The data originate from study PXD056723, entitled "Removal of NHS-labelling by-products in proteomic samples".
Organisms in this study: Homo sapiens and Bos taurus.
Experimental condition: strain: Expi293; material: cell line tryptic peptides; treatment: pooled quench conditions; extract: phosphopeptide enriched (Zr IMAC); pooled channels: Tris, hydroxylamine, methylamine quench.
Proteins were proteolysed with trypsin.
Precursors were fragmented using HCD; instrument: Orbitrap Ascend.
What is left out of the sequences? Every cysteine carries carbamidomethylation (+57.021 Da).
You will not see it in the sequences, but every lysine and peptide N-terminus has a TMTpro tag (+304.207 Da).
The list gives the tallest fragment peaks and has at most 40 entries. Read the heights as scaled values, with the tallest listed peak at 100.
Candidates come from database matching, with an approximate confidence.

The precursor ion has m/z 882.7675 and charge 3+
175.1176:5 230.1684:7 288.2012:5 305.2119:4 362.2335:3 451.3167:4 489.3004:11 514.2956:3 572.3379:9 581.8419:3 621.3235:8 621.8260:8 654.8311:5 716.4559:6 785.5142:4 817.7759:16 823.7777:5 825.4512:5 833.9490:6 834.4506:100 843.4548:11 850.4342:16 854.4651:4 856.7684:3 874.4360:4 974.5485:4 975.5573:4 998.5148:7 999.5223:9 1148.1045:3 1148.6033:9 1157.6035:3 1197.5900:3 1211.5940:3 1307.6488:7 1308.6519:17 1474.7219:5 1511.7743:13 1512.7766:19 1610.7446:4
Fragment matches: y1+ (175.1176), y2+ (288.2012), intact tag (305.2119), b1+ (362.2335), b4-H3PO4++ (489.3004), y4+ (514.2956), b6-H3PO4++ (621.3235), b6-H3PO4++ M+1 (621.8260), y8+ (854.4651), y10+ (998.5148), y13+ (1307.6488)
Call: GNKS[+79.9663]PS[+79.9663]PPDGSPAATPEIR
Conf.: very likely, 90%
Next best: none
Mods: phosphorylation on S4 and phosphorylation on S6
Chemical formula: C95[13C]14H180N26[15N]4O41P2
Calculated monoisotopic mass: 2645.2749 Da
Protein: Myc box-dependent-interacting protein 1 (BIN1, O00499)
Position in protein: 293-311
Neutral mass: 2645.281 Da